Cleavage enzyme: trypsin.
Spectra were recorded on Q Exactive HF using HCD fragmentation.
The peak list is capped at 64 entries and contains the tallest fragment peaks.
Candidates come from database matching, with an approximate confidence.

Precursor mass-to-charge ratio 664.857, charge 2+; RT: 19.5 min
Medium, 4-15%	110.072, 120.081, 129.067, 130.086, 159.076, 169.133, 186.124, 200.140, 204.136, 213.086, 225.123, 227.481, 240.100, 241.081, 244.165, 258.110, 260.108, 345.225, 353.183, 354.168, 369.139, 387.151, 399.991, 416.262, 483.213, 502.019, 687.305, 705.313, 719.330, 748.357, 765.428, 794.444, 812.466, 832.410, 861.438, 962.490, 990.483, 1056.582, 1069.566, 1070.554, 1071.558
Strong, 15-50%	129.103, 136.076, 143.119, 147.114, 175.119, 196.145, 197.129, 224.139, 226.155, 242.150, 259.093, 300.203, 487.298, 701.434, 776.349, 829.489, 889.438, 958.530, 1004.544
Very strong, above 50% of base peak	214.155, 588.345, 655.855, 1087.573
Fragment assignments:
175.119,y1
345.225,y3
416.262,y4
487.298,y5
588.345,y6
701.434,y7
829.489,y8
958.530,y9
1087.573,y10
242.150,b2
812.466,y8-17
1069.566,y10-18
1070.554,y10-17
224.139,b2-18
225.123,b2-17
353.183,b3-18
354.168,b3-17
483.213,b4-17
214.155,a2
655.855,parent-18^2
129.067,int AG
240.100,int EQ-18
241.081,int EE-18
258.110,int EQ
259.093,int EE
369.139,int EEQ-18
387.151,int EEQ
Best candidate: QIEEQLTAAGLR
Confidence: 0.90
Chemical formula: C56H97N17O20
Calculated mass: 1327.7096 Da
Matched intensity: 57%
Bonds covered: 9 of 11
Neutral mass: 1327.699 Da
Order not shown by the fragments: Q1-I2, G10-L11